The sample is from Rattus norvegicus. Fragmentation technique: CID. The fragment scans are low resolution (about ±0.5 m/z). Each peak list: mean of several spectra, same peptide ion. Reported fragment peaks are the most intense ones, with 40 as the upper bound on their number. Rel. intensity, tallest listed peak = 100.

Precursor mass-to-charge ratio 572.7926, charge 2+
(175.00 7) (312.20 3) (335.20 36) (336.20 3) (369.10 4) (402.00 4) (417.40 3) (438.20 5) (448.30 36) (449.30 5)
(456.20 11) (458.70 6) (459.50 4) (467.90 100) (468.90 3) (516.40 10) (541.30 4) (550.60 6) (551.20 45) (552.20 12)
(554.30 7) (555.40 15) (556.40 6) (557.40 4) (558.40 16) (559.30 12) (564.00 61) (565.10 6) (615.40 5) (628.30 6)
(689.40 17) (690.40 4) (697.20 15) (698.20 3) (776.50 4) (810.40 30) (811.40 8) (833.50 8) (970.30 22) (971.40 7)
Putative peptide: E[-18.0106]VTGSIQLC[+57.0215]R
Confidence: confident
Other contenders: none in contention
Calculated mass: 1143.5706 Da | Share of listed intensity explained: 83% | Bonds covered: 7 of 9 | From protein: Sarcoplasmic/endoplasmic reticulum calcium ATPase 1 (Atp2a1, Q64578) | Position in protein: 606-615 | Stretches of unproven order: E1-V2, I6-Q7
Assigned peaks: y1 (175.00), b3 (312.20), y2 (335.20), b4 (369.10), y7 2+ (417.40), b5-H2O (438.20), y3 (448.30), y3 M+1 (449.30), b5 (456.20), y8 2+ (467.90), a6 (541.30), b6-H2O (551.20), b6-H2O M+1 (552.20), y4-H2O (558.40), precursor-H2O 2+ (564.00), y5 (689.40), y5 M+1 (690.40), b7 (697.20), b7 M+1 (698.20), y6 (776.50), b8 (810.40), b8 M+1 (811.40), y7 (833.50), b9 (970.30), b9 M+1 (971.40)